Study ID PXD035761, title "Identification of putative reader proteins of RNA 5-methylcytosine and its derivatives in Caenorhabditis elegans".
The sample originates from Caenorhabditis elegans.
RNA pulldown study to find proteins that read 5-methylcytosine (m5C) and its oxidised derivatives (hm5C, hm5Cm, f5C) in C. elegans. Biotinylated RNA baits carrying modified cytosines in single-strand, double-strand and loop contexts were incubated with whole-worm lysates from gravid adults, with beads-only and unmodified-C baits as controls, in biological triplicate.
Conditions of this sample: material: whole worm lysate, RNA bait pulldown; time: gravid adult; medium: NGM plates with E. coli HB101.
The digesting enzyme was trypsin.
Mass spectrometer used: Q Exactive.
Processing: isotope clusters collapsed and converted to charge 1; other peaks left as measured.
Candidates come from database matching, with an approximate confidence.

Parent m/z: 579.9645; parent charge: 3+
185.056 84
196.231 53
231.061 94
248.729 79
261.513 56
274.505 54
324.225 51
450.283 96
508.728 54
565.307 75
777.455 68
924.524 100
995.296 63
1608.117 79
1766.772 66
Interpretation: DDNIDAGLFVLDFRK
Confidence in the match: 90%
Close rivals: none
Modified residues: none; Calculated monoisotopic mass: 1736.8733 Da; Bond coverage: 5 of 14; Source protein: HMG box domain-containing protein (penr-1, O16487); Location: 112-126
What each peak is:
185.056 84 ?
196.231 53 ?
231.061 94 b2
248.729 79 ?
261.513 56 ?
274.505 54 ?
324.225 51 ?
450.283 96 y3
508.728 54 ?
565.307 75 y4
777.455 68 y6
924.524 100 y7
995.296 63 ?
1608.117 79 ?
1766.772 66 ?